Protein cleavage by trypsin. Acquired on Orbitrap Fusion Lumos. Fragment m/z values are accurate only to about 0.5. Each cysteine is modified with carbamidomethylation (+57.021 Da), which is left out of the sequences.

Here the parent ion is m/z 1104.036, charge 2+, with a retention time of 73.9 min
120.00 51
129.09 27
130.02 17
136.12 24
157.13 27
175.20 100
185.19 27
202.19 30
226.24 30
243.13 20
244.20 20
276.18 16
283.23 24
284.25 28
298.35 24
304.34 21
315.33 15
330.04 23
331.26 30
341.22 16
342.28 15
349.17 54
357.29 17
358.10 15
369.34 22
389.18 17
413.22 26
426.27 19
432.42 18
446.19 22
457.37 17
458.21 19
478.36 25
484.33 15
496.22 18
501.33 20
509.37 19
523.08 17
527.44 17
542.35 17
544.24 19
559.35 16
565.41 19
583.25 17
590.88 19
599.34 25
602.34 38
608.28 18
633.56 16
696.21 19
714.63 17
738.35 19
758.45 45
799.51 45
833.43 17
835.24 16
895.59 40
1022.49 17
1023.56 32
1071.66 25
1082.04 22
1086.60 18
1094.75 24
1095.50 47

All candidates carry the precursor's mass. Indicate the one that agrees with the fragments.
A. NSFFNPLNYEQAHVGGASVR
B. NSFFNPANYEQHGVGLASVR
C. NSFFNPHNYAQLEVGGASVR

Answer B: NSFFNPANYEQHGVGLASVR.

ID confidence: 99%
Interpreted peaks: 175.20 is y1, 432.42 is y4, 602.34 is y6, 758.45 is y8, 895.59 is y9, 1023.56 is y10, 799.51 is y15++, 202.19 is b2, 349.17 is b3, 496.22 is b4, 157.13 is y1-H2O, 1095.50 is p-H2O++, 120.00 is immonium F, 136.12 is immonium Y